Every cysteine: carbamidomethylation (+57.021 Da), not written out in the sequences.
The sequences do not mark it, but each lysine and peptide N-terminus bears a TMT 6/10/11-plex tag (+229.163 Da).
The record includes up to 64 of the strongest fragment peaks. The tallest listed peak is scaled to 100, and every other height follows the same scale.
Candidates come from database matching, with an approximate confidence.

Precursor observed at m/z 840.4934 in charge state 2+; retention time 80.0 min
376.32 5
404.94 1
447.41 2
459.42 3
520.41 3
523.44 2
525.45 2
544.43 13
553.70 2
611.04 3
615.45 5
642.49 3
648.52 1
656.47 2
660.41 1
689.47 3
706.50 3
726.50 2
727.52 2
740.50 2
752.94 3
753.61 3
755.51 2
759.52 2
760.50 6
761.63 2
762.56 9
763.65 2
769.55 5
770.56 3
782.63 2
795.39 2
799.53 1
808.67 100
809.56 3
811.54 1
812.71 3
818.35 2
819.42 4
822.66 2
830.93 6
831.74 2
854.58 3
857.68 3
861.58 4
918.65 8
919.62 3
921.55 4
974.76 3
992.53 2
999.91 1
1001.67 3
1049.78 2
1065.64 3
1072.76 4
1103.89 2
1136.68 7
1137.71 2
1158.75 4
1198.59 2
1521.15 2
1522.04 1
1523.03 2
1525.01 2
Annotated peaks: y1 +K = 376.32; y3 +PA = 544.43; y4 +A = 615.45; y5 +F = 762.56; y6 +V = 861.58; y7 +L = 974.76; b4 = 706.50; b5 +L = 819.42; b6 +V = 918.65; b7 +F = 1065.64; b8 +A = 1136.68; y5 isotope = 763.65; b6 isotope = 919.62; b8 isotope = 1137.71
Likeliest peptide: SM[Oxidation]LELVFAPAK - 99%
Mods: oxidation on M2; Molecular formula: C72[13C]8H132N14[15N]2O20S; Precursor mass error: -0.7 ppm; Bonds covered: 6 of 10; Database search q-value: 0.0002; Order not fixed by the main ion series: S1-E4, P9-A10

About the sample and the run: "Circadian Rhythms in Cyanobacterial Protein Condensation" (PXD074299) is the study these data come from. Sample origin: Synechococcus elongatus PCC 7942 = FACHB-805. The study asks how the circadian clock controls glycogen metabolism in the cyanobacterium Synechococcus elongatus PCC 7942, focusing on rhythmic condensation of glycogen synthase GlgA. Cells collected at dawn and dusk were separated into insoluble pellet and soluble supernatant fractions, and their proteomes were compared by TMT-labelled quantitative proteomics. Enzyme used for proteolysis: trypsin. Data were collected with CID fragmentation on Orbitrap Fusion Lumos. Fragments were measured at unit resolution, so match them within 0.5 m/z.